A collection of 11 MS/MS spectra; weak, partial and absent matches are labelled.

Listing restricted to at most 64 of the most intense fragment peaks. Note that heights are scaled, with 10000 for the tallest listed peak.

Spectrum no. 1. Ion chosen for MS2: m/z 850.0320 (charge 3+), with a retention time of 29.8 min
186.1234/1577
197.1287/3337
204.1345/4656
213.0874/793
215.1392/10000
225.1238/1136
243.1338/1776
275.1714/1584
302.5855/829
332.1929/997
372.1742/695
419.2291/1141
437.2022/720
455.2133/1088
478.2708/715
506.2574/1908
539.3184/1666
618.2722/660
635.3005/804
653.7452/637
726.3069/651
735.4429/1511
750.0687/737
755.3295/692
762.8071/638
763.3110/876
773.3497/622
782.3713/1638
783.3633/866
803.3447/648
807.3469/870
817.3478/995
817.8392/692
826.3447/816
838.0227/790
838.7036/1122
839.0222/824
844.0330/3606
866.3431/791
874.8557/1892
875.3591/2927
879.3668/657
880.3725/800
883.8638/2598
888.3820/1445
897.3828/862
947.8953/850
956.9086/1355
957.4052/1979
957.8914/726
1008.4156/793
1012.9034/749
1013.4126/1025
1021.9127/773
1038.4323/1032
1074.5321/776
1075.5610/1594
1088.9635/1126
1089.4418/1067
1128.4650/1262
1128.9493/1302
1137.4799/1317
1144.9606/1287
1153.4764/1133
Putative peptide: none found

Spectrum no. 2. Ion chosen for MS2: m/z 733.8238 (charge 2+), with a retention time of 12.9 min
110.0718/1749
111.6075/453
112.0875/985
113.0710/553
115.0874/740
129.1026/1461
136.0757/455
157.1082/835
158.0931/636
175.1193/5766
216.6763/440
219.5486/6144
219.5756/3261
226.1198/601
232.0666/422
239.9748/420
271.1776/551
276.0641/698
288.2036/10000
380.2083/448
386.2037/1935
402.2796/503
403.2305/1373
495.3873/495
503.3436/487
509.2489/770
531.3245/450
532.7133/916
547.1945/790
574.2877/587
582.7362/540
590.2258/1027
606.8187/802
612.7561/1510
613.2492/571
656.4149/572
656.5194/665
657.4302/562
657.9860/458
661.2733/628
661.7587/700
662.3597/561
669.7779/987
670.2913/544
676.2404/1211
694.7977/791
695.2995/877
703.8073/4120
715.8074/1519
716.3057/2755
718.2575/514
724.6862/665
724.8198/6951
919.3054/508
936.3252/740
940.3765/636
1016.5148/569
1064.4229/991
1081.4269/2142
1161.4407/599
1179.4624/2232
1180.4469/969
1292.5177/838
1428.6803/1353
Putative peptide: KNHEEEMKDLR with a calcium ion in place of two protons (+37.947 Da); the site is not settled (90%)
Explained peaks:
110.0718	Imm-H
112.0875	Imm-R-17
157.1082	y1-18
158.0931	y1-17
175.1193	y1
226.1198	b2-17
271.1776	y2-17
288.2036	y2
380.2083	b3
386.2037	y3-17
403.2305	y3
531.3245	y4
532.7133	b8^2+
547.1945	b4
590.2258	b9^2+
612.7561	y9^2+
661.2733	y10-17^2+
662.3597	y5
669.7779	y10^2+
676.2404	b5
724.8198	prec-18^2+
919.3054	b7-17
936.3252	b7
1064.4229	b8
1161.4407	b9-18
1179.4624	b9
1292.5177	b10

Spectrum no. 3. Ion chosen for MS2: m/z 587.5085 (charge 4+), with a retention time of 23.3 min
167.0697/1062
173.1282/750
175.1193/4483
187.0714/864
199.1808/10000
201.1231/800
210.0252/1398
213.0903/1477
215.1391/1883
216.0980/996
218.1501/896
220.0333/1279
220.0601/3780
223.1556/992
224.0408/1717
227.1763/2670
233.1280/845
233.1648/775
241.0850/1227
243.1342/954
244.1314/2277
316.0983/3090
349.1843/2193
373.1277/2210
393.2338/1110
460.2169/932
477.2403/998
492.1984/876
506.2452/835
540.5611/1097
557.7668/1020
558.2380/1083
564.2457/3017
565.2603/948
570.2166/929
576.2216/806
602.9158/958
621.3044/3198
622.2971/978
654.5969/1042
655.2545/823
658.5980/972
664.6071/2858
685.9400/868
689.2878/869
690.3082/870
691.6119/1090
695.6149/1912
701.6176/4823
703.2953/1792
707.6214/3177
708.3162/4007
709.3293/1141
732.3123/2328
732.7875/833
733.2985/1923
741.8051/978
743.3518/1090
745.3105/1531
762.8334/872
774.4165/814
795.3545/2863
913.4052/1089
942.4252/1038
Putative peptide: no reliable match

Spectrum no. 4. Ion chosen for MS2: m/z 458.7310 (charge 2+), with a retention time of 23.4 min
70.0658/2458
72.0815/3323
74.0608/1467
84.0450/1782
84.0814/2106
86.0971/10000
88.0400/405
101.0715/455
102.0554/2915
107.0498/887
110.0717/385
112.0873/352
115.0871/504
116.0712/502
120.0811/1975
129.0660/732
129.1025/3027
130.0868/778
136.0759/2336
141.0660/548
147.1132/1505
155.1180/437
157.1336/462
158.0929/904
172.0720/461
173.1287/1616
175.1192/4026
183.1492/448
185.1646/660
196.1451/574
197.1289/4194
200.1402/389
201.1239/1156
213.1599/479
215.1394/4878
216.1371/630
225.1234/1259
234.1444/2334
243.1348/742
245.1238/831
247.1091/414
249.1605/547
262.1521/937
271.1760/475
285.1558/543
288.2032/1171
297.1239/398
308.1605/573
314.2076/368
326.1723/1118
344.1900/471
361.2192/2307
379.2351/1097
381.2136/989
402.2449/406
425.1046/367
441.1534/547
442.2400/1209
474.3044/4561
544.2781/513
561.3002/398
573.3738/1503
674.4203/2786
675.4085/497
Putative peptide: ELEYFSK with an M+1 precursor (85%)
Explained peaks:
84.0450	Imm-E-18
84.0814	Imm-K-17
86.0971	Imm-L/I
102.0554	a1
120.0811	Imm-F
129.1025	y1-18
130.0868	y1-17
136.0759	Imm-Y
147.1132	y1
215.1394	a2
216.1371	y2-18
225.1234	b2-18
234.1444	y2
243.1348	b2
381.2136	y3
544.2781	y4

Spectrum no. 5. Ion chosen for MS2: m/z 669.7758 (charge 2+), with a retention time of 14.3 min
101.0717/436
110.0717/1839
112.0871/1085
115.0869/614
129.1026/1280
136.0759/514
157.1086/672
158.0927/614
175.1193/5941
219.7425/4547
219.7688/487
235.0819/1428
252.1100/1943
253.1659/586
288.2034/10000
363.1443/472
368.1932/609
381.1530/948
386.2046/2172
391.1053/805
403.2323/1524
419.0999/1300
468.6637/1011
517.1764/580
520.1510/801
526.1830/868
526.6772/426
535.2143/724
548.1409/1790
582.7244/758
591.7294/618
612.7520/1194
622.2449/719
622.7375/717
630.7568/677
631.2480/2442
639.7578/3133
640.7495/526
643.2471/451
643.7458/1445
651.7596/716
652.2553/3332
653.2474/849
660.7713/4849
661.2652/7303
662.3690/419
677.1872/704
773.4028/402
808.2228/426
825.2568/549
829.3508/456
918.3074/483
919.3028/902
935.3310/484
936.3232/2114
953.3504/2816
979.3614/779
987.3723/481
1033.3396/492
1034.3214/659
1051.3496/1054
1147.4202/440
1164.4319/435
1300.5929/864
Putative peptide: NHEEEMKDLR + a calcium ion in place of two protons (+37.947 Da) (site open) (90%)
Explained peaks:
110.0717	Imm-H
112.0871	Imm-R-17
157.1086	y1-18
158.0927	y1-17
175.1193	y1
235.0819	b2-17
252.1100	b2
288.2034	y2
363.1443	b3-18
381.1530	b3
386.2046	y3-17
403.2323	y3
468.6637	b7^2+
517.1764	b8-18^2+
526.1830	b8^2+
535.2143	y8-18^2+
582.7244	b9^2+
612.7520	y9^2+
660.7713	prec-18^2+
661.2652	prec-17^2+
662.3690	y5
677.1872	b5
808.2228	b6
829.3508	y6
918.3074	b7-18
919.3028	b7-17
936.3232	b7
1033.3396	b8-18
1034.3214	b8-17
1051.3496	b8
1147.4202	b9-17
1164.4319	b9

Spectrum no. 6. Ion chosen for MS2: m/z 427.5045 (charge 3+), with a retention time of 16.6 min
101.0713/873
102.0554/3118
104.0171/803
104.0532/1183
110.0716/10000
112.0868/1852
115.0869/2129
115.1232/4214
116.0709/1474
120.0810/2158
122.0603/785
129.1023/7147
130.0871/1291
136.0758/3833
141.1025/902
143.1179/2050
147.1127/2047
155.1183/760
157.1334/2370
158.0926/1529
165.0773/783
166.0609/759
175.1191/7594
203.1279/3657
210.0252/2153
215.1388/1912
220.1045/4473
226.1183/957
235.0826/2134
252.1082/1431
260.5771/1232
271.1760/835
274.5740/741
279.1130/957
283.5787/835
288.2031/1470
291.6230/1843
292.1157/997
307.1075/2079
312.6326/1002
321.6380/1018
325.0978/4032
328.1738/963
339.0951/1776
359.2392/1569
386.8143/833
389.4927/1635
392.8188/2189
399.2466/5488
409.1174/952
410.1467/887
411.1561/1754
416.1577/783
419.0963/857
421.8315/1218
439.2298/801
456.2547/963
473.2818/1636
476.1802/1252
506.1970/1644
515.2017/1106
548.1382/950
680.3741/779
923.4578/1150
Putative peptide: NHEEEMNALR and a calcium ion in place of two protons (+37.947 Da), position not fixed by the fragments (90%)
Explained peaks:
102.0554	Imm-E
104.0532	Imm-M
110.0716	Imm-H
112.0868	Imm-R-17
158.0926	y1-17
175.1191	y1
235.0826	b2-17
252.1082	b2
271.1760	y2-17
274.5740	b4^2+
288.2031	y2
339.0951	b5^2+
359.2392	y3
389.4927	y9^3+
421.8315	prec-17^3+
456.2547	y4-17
473.2818	y4
506.1970	y8-18^2+
515.2017	y8^2+
548.1382	b4

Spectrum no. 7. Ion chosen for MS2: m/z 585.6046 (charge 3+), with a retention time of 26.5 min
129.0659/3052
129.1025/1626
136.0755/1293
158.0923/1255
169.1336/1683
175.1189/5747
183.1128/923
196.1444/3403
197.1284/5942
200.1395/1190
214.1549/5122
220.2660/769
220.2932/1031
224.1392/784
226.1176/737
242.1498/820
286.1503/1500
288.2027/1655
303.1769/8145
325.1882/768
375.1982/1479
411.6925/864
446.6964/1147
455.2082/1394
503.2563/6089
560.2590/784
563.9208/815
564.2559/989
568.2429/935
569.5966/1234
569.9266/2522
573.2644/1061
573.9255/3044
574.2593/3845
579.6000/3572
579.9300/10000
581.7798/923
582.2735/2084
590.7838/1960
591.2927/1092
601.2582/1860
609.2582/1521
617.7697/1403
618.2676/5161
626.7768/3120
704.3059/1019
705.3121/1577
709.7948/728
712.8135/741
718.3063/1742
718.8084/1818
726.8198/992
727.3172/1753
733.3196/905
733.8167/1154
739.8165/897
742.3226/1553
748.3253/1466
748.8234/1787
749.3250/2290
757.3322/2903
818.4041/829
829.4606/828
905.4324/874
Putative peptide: unidentified

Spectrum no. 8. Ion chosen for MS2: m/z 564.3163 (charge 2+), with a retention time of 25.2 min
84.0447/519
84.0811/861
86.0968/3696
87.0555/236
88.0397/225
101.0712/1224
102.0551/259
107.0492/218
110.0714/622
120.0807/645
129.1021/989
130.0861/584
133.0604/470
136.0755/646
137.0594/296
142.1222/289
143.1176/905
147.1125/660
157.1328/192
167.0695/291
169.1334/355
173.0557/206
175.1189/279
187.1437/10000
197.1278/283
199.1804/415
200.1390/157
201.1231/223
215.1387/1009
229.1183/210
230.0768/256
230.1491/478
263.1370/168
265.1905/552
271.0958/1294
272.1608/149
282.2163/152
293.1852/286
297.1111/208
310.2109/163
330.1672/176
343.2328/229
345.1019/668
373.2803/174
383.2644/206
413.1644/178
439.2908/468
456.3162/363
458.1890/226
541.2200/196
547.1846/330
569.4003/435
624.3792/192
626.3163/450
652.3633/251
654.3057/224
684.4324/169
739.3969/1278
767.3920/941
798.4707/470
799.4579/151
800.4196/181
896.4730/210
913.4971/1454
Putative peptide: none found

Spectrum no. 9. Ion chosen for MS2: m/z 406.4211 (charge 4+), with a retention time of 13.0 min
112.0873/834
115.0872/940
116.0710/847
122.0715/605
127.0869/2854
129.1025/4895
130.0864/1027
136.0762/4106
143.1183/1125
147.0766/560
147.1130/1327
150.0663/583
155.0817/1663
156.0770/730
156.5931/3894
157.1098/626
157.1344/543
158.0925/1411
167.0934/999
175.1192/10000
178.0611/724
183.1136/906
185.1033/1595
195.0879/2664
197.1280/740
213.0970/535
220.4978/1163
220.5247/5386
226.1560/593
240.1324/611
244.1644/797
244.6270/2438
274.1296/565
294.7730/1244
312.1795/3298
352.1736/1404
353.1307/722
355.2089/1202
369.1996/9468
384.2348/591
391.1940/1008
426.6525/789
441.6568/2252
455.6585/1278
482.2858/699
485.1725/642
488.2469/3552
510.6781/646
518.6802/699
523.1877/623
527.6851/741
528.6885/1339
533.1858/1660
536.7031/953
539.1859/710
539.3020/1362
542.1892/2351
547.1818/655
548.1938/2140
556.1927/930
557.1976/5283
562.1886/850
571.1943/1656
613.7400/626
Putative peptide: GPYESGSGHSSGLGHR with a calcium ion in place of two protons (+37.947 Da); the site is not settled (40%)
Explained peaks:
112.0873	Imm-R-17
127.0869	a2
136.0762	Imm-Y
155.0817	b2
156.5931	y2^2+
157.1098	y1-18
158.0925	y1-17
167.0934	int GH-28
175.1192	y1
185.1033	y3^2+
195.0879	int GH
312.1795	y2
352.1736	y3-17
369.1996	y3
455.6585	b9^2+
482.2858	y4
539.3020	y5
562.1886	b12-18^2+
571.1943	b12^2+

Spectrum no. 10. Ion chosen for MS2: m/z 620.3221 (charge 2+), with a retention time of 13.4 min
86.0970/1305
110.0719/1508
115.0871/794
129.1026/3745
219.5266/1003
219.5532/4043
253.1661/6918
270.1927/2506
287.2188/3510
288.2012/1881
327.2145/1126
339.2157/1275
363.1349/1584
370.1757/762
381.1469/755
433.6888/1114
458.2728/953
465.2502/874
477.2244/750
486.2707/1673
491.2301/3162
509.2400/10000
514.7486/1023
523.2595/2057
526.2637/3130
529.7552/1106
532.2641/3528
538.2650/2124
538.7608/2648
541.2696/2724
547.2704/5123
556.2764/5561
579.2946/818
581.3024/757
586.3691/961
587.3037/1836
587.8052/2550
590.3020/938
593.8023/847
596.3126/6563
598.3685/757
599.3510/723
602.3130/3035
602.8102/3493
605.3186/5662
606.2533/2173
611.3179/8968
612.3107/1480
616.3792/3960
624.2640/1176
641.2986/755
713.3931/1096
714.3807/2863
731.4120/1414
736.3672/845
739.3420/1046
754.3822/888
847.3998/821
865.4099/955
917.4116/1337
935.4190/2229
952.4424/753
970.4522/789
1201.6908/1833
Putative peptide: none found

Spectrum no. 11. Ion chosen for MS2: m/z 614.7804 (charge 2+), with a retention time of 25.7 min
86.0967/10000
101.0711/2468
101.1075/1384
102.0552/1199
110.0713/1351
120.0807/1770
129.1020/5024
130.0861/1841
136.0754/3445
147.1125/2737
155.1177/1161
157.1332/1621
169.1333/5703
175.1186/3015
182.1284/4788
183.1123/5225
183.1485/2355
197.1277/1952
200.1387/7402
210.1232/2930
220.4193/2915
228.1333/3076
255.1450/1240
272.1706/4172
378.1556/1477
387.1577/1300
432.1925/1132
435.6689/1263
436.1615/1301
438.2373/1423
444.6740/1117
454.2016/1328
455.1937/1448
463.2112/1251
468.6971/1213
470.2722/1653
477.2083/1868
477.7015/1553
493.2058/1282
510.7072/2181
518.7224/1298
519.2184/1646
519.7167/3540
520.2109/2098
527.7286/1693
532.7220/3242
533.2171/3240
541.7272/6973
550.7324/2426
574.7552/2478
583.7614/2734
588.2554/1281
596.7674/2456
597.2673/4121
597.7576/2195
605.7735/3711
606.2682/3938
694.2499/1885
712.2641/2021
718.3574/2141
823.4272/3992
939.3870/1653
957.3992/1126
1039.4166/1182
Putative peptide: unidentified

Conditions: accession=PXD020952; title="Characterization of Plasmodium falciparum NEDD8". Sample from Plasmodium falciparum D10. Conditions of this sample: strain: D10; material: asexual erythrocytic stage parasites (saponin-isolated); treatment: anti-HA immunoprecipitation; medium: RPMI1640-albumax in human erythrocytes; time: asynchronous culture; extract: anti-HA immunoprecipitate, in-gel trypsin digest. The proteins underwent trypsin digestion. The measurements used Q Exactive HF as the mass spectrometer and HCD for fragmentation.